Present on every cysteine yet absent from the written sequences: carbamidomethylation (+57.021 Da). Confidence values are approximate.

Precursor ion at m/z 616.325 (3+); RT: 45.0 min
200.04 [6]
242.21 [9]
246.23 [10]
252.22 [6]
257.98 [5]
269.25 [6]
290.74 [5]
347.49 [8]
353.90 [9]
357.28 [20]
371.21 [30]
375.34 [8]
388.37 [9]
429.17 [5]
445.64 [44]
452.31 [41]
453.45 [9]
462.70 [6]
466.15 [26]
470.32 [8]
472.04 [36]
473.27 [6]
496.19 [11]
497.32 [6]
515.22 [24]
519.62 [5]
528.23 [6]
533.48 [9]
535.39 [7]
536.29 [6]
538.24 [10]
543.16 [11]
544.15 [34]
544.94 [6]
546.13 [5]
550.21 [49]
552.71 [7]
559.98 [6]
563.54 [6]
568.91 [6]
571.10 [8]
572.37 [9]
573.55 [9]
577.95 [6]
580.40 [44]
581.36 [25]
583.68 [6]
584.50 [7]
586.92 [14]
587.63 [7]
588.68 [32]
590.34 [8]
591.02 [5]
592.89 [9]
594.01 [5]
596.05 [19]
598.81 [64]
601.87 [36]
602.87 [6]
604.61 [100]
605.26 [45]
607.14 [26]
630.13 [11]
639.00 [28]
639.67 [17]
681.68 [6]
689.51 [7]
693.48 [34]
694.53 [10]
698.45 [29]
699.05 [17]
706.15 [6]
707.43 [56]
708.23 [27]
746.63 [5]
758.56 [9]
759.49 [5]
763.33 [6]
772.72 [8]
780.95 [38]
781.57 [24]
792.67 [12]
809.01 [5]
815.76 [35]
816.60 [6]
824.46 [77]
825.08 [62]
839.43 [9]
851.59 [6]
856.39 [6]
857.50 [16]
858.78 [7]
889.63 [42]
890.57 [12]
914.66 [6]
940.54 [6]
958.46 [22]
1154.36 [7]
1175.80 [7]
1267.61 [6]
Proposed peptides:
1. AQSFHTGQTPVIKYNR | 0.50
2. AQSFHTGQTPVLKYNR | 0.50
The sequence fits with Ile and with Leu.
Neutral mass: 1845.953 Da
Identified fragments under the best match: [(824.46, "y14++"), (707.43, "y12++"), (550.21, "y14+++"), (580.40, "y4"), (445.64, "y7++"), (889.63, "y7"), (452.31, "y3"), (780.95, "y13++"), (472.04, "y12+++"), (693.48, "y5"), (588.68, "y10++"), (698.45, "b13++ or y12-H2O++"), (639.00, "y11++"), (466.15, "b13+++ or y12-H2O+++"), (958.46, "b9"), (857.50, "b8"), (792.67, "y6"), (890.57, "y7 iso1"), (496.19, "y8++"), (630.13, "y11-H2O++"), (694.53, "y5 iso1"), (839.43, "b8-H2O"), (453.45, "y3 iso1"), (592.89, "y15+++"), (1175.80, "y10"), (528.23, "b10++"), (577.95, "b11++"), (200.04, "b2"), (940.54, "b9-H2O"), (269.25, "b3-H2O"), (559.98, "y9++"), (1267.61, "b12"), (290.74, "y4++"), (429.17, "b8++")]

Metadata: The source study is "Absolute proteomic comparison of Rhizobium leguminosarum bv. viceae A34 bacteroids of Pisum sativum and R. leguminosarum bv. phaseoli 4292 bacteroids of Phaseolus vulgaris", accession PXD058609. Recorded for this sample: material: root nodule bacteroids. Peptides were generated by digestion with trypsin. Run on LTQ Orbitrap, fragmented with CID. Fragment tolerance: 0.5 m/z.